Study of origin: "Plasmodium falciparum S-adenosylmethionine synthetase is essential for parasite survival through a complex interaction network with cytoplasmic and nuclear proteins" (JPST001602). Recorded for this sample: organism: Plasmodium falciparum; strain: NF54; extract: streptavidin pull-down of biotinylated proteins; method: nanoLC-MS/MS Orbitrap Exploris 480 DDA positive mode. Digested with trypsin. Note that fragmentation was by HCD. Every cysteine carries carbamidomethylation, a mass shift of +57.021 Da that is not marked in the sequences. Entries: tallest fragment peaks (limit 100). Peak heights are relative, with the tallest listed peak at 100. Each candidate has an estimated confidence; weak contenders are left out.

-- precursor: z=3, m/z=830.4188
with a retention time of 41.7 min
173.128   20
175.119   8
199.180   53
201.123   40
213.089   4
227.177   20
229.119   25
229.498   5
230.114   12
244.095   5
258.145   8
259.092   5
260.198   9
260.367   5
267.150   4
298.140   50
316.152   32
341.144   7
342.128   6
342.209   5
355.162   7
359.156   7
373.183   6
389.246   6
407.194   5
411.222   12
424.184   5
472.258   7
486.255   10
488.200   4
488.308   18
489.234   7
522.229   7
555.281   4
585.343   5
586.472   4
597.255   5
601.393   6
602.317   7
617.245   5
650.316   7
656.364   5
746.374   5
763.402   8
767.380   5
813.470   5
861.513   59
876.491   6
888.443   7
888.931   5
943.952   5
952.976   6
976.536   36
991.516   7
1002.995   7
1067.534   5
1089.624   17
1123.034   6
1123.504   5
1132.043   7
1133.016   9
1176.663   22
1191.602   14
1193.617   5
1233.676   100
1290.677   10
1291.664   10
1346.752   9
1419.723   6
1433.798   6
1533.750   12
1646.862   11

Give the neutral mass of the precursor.
Mass (neutral) 2488.235 Da, computed as (m/z − 1.00728) × 3.

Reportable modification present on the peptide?
Nope.

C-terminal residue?
Lysine [K].

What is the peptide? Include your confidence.
1. LIEETQELNEVEADLIKDMEK (confidence 99%)

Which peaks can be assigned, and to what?
y3 at 407.19 | y4 at 522.23 | y5 at 650.32 | y6 at 763.40 | y7 at 876.49 | y8 at 991.52 | y10 at 1191.60 | y11 at 1290.68 | y12 at 1419.72 | y13 at 1533.75 | y13^2 at 767.38 | y14 at 1646.86 | y15^2 at 888.44 | y17^2 at 1003.00 | y18^2 at 1067.53 | y19^2 at 1132.04 | b2 at 227.18 | y2-18 at 258.15 | y6-17 at 746.37 | y16-17^2 at 943.95 | y19-18^2 at 1123.03 | y19-17^2 at 1123.50 | a2 at 199.18 | ETQ internal at 359.16 | EETQ internal at 488.20

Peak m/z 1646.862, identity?
Peak m/z 1646.862 -> y14: the last 14 residues (LNEVEADLIKDMEK), charge 1+.

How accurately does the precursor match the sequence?
Compared with the calculated m/z (830.4158), the error amounts to +3.7 ppm.

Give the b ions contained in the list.
b2.

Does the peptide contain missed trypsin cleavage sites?
missed=1; after K17.